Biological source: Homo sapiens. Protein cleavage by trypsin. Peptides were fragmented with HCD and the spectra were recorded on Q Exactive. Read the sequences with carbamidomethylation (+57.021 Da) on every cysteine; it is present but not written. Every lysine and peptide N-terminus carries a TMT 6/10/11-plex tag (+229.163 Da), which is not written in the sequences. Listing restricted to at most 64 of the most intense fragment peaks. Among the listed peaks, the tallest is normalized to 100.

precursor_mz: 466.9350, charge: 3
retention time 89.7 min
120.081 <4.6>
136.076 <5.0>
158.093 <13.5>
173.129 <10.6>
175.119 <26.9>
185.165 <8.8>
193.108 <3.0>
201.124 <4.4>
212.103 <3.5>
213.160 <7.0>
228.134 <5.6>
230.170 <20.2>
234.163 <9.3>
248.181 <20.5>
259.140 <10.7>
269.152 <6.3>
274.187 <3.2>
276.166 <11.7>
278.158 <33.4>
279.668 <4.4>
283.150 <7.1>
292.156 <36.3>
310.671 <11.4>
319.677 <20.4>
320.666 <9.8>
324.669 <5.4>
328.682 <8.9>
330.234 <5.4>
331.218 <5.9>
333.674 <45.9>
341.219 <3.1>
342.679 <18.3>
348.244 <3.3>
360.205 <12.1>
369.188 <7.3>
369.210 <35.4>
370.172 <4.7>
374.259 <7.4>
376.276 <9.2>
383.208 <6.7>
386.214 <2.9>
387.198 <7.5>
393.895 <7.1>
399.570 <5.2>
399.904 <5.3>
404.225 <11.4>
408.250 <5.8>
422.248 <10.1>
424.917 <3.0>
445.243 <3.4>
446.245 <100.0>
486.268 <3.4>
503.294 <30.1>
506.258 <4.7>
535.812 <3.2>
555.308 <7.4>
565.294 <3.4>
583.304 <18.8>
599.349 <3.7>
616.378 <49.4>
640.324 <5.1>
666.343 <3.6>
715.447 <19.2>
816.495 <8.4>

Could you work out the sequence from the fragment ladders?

The precursor has m/z 466.9350 and charge 3+, which gives a neutral mass of 1397.783 Da.

y ladder from the C-terminus, baseline water + proton = 19.018:
y1 175.119: +156.101 = R
y2 276.166: +101.047 = T
y3 404.225: +128.059 = Q
y4 503.294: +99.069 = V
y5 616.378: +113.084 = L/I
y6 715.447: +99.069 = V
y7 816.495: +101.048 = T
Gap between the last y ion and the whole peptide (MH+): 582.30 = residues left unassigned

b series, read from the N-terminus, starting from a proton (1.007):
b1 331.218: +330.211 = T with the terminal +229.16
b2 446.245: +115.027 = D
b3 583.304: +137.059 = H

The matching peptide is TDHTVLVQTR; 1397.783 Da is its calculated mass. These steps cannot tell L from I.

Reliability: high
Peak annotations:
mz,ion
158.09,y1-NH3+
173.13,internal TV-CO
175.12,y1+
185.17,internal VL-CO
201.12,internal TV
213.16,internal VL
228.13,internal VQ
230.17,tag ion
259.14,y2-NH3+
276.17,y2+
283.15,b3-H2O++
292.16,b3++
331.22,b1+
333.67,b4-H2O++
341.22,internal LVQ
342.68,b4++
383.21,b5-H2O++
386.21,y3-H2O+
387.20,y3-NH3+
404.23,y3+
446.25,b2+
486.27,y4-NH3+
503.29,y4+
555.31,a3+
565.29,b3-H2O+
583.30,b3+
599.35,y5-NH3+
616.38,y5+
666.34,b4-H2O+
715.45,y6+
816.50,y7+